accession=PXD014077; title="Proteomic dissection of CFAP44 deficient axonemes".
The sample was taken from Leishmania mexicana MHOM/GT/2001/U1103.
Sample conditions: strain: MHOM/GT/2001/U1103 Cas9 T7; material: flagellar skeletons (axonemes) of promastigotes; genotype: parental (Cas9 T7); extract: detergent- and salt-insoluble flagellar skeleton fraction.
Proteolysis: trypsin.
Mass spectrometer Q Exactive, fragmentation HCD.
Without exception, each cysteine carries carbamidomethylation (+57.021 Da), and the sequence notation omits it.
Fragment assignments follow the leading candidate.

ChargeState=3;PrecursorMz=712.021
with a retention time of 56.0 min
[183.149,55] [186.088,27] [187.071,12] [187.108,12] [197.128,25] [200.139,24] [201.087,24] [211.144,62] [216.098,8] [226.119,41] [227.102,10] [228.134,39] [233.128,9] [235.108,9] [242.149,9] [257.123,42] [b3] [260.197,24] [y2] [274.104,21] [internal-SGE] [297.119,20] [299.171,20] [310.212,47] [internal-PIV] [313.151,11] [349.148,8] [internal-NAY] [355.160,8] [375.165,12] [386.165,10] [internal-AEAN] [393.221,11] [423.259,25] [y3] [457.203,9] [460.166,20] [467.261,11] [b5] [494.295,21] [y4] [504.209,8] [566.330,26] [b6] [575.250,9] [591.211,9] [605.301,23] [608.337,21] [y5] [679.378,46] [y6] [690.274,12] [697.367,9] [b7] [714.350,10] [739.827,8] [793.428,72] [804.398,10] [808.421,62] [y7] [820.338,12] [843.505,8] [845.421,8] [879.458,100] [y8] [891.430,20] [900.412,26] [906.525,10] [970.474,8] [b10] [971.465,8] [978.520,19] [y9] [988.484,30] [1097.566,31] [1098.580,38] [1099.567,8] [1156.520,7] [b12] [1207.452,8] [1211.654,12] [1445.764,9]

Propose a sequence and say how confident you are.
1. AGQPIVMSGEADVAEANAYIK (confident)

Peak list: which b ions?
b3, b5, b6, b7, b10 and b12.

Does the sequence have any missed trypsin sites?
Zero missed sites.

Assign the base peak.
The m/z 879.458 peak is y8, meaning the last 8 residues (AEANAYIK), charge 1+.